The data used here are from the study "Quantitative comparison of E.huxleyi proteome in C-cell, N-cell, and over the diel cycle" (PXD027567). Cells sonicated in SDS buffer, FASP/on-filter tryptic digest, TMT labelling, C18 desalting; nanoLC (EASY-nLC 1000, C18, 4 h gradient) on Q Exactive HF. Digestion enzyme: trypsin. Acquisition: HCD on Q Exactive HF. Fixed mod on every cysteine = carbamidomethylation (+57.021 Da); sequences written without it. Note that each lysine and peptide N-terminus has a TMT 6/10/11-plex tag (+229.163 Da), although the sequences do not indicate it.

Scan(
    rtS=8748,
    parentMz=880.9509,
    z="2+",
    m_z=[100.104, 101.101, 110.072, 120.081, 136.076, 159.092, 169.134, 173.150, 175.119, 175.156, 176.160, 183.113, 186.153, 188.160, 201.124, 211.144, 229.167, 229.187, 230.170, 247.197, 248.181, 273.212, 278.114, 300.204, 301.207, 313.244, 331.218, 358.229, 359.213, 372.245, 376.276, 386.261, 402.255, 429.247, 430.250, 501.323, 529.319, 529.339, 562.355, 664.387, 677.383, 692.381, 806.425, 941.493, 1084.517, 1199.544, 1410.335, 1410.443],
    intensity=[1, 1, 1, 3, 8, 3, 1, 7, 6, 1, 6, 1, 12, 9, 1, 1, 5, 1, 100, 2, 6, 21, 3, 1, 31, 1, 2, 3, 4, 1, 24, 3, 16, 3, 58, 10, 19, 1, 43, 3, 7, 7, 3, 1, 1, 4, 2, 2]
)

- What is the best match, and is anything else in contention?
  * AEVYNYDDWK [high, 99%]

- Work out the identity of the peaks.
    230.170 intact tag
  430.250 b2
  562.355 y2
  301.207 b1
  376.276 y1
  273.212 a1
  529.319 b3
  402.255 a2
  501.323 a3
  136.076 immonium Y
  677.383 y3
  692.381 b4
  1199.544 b8
  806.425 b5
  159.092 immonium W
  278.114 internal YN
  664.387 a4
  1084.517 b7

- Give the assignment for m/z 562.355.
  The peak at m/z 562.355 is assigned to y2, which represents the last 2 residues (WK), charge 1+.

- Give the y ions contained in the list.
  y1, y2 and y3.

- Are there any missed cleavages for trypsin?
  The peptide contains none.